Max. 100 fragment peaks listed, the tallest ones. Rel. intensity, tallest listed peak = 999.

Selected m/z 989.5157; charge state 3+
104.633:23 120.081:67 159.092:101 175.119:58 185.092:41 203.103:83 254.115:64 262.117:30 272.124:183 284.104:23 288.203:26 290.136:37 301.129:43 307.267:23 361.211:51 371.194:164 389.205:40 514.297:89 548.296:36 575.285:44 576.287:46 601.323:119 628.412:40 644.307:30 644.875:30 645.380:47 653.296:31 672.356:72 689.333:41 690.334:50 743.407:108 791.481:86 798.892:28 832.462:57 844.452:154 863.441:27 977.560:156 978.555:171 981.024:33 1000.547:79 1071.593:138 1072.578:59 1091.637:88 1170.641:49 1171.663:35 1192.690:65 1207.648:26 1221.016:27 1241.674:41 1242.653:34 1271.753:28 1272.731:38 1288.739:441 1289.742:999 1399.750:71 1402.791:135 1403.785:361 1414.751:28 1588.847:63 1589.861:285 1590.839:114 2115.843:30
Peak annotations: {"175.119": "y1", "514.297": "y4", "601.323": "y5", "672.356": "y6", "743.407": "y7", "844.452": "y8", "1000.547": "y9", "1071.593": "y10", "1170.641": "y11", "1241.674": "y12", "1399.750": "y14", "832.462": "b7", "1207.648": "b10", "863.441": "b16++", "120.081": "imm F"}
Putative peptide: KESNFLIDFLM[+15.9949]GGVSAAVAK[+27.9949]TAASPIER (prob. 40%)

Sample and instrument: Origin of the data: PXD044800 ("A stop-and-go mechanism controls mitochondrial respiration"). Origin (species): Saccharomyces cerevisiae. The protein sample was treated with trypsin for digestion. The measurements were made on Orbitrap Exploris 480.